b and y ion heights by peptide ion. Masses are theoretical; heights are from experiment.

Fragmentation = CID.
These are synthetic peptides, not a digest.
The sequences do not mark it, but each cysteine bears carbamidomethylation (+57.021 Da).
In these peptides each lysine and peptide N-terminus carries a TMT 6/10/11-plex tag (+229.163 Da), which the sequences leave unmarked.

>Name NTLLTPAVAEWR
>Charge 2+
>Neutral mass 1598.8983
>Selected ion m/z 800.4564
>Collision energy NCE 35
1. picco 344.2131: 290 [b1]
2. picco 361.1983: 799 [y2]
3. picco 445.2608: 360 [b2]
4. picco 490.2408: 20 [y3]
5. picco 558.3448: 619 [b3]
6. picco 561.2780: 100 [y4]
7. picco 660.3464: 40 [y5]
8. picco 671.4290: 749 [b4]
9. picco 731.3835: 50 [y6]
10. picco 772.4766: 999 [b5]
11. picco 828.4363: 869 [y7]
12. picco 869.5294: 10 [b6]
13. picco 929.4839: 649 [y8]
14. picco 940.5665: 190 [b7]
15. picco 1039.6349: 250 [b8]
16. picco 1042.5680: 729 [y9]
17. picco 1110.6720: 170 [b9]
18. picco 1155.6521: 350 [y10]
19. picco 1239.7146: 739 [b10]
20. picco 1256.6997: 320 [y11]
21. picco 1425.7939: 80 [b11]

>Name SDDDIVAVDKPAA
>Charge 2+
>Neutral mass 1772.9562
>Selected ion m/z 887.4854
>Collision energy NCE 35
1. picco 317.2022: 20 [b1]
2. picco 432.2292: 110 [b2]
3. picco 547.2561: 300 [b3]
4. picco 614.3610: 60 [y10++]
5. picco 615.4027: 999 [y4]
6. picco 662.2831: 559 [b4]
7. picco 671.8744: 70 [y11++]
8. picco 729.3879: 10 [y12++]
9. picco 730.4297: 180 [y5]
10. picco 758.9166: 809 [b10++]
11. picco 775.3671: 210 [b5]
12. picco 807.4430: 70 [b11++]
13. picco 829.4981: 230 [y6]
14. picco 842.9615: 260 [b12++]
15. picco 874.4355: 160 [b6]
16. picco 900.5352: 150 [y7]
17. picco 945.4727: 210 [b7]
18. picco 999.6036: 140 [y8]
19. picco 1044.5410: 160 [b8]
20. picco 1112.6876: 250 [y9]
21. picco 1159.5680: 929 [b9]
22. picco 1227.7146: 210 [y10]
23. picco 1342.7416: 100 [y11]
24. picco 1457.7686: 20 [y12]

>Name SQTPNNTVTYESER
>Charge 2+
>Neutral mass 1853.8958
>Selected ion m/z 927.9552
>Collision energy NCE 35
1. picco 317.2022: 80 [b1]
2. picco 391.1936: 160 [y3]
3. picco 445.2608: 250 [b2]
4. picco 520.2361: 50 [y4]
5. picco 546.3085: 390 [b3]
6. picco 643.3613: 10 [b4]
7. picco 655.3046: 20 [y11++]
8. picco 683.2995: 100 [y5]
9. picco 757.4042: 80 [b5]
10. picco 784.3472: 220 [y6]
11. picco 871.4471: 120 [b6]
12. picco 883.4156: 130 [y7]
13. picco 972.4948: 100 [b7]
14. picco 984.4633: 90 [y8]
15. picco 1071.5632: 260 [b8]
16. picco 1098.5062: 60 [y9]
17. picco 1172.6108: 130 [b9]
18. picco 1212.5491: 50 [y10]
19. picco 1309.6019: 999 [y11]
20. picco 1335.6742: 80 [b10]
21. picco 1410.6495: 280 [y12]
22. picco 1464.7168: 230 [b11]
23. picco 1538.7081: 100 [y13]
24. picco 1551.7488: 20 [b12]
25. picco 1680.7914: 210 [b13]